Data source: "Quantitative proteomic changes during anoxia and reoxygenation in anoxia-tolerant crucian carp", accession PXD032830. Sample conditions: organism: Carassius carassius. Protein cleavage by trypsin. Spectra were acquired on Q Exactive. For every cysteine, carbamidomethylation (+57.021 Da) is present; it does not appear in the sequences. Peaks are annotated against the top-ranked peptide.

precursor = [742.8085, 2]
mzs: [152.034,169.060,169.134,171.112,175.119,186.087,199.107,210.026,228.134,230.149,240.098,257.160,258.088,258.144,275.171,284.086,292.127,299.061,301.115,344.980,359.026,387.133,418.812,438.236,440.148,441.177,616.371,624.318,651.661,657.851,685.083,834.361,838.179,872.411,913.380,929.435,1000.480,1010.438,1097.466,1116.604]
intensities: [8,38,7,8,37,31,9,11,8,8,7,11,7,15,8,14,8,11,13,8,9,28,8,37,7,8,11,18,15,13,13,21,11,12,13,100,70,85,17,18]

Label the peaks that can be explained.
y2 +QK = 275.17, y3 +Y = 438.24, y4 +W = 624.32, y6 +CE = 913.38, y7 +P = 1010.44, y8 +S = 1097.47, b2 +GQ = 186.09, b3 +D = 301.12, y2-H2O = 257.16, y2-NH3 = 258.14, b2-NH3 = 169.06, b3-NH3 = 284.09, PCE internal = 387.13

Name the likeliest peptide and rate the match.
#1 GQDSSPCEWYQK, 99%

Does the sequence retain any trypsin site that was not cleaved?
No.

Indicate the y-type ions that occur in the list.
y2, y3, y4, y6, y7 and y8.

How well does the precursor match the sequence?
With a calculated m/z of 742.8092, the error comes to -0.9 ppm.